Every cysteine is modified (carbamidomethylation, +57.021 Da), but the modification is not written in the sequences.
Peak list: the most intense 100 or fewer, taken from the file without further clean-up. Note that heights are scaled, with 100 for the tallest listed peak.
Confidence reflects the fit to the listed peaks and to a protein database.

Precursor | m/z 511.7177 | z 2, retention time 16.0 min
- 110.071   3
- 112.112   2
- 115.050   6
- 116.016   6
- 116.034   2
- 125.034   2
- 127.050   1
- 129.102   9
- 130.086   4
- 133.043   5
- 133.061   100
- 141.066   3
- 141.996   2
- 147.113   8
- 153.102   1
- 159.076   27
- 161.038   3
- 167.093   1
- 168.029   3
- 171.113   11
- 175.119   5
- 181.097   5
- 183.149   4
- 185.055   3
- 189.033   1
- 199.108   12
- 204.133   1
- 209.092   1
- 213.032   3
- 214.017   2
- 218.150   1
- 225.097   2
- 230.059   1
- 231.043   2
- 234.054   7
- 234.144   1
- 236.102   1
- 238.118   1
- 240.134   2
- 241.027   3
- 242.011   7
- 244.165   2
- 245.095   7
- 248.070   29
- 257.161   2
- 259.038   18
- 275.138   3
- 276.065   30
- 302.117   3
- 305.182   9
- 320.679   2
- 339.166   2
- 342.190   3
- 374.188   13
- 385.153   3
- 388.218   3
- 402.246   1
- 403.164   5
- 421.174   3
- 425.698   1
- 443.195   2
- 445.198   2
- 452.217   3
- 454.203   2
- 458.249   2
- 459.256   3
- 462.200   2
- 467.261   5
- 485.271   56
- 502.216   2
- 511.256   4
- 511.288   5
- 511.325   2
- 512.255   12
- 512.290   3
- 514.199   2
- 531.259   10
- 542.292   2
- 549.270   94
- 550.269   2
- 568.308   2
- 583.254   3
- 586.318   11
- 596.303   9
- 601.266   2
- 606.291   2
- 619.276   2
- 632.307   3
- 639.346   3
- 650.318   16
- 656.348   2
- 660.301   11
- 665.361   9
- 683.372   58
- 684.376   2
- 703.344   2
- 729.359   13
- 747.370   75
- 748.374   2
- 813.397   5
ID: DCPTPM[Oxidation]GTK, confident, 99%
Modified residues: oxidation on M6 | Calculated monoisotopic mass: 1021.4209 Da | Share of listed intensity explained: 56% | Bond coverage: 7 of 8 | Protein match: Prostaglandin G/H synthase 1 (PTGS1, P23219) | Protein positions: 157-165 | Protein's organism: Homo sapiens | Observed mass: 1021.421 Da
Labelled peaks:
- y1-H2O, 129.10
- y1-NH3, 130.09
- imm(C(cam)), 133.04
- y1, 147.11
- a2, 248.07
- y5++, 275.14
- b2, 276.07
- int PM[Oxidation]G, 302.12
- y3, 305.18
- y7-CH4SO++, 342.19
- y7++, 374.19
- y4-CH4SO, 388.22
- int TPM[Oxidation]G, 403.16
- int PTPM[Oxidation], 443.20
- y8-H2O++, 445.20
- y4, 452.22
- y8++, 454.20
- y5-CH4SO, 485.27
- y5-H2O, 531.26
- y5, 549.27
- y5 isotope, 550.27
- y6-CH4SO, 586.32
- int PTPM[Oxidation]GT, 601.27
- y6-H2O, 632.31
- y6, 650.32
- y7-CH4SO, 683.37
- y7-CH4SO isotope, 684.38
- y7-H2O, 729.36
- y7, 747.37
- y7 isotope, 748.37

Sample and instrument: Sample from Homo sapiens. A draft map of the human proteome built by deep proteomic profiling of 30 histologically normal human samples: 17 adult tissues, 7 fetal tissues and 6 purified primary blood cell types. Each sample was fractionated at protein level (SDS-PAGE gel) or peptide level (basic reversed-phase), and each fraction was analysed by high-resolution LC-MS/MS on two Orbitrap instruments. Sample details: clinical group: histologically normal; time: adult; material: urinary bladder; extract: SDS-PAGE gel protein fractionation; method: gel fractionation, LTQ Orbitrap Elite; fraction: 12. The proteins underwent trypsin digestion. These are HCD spectra.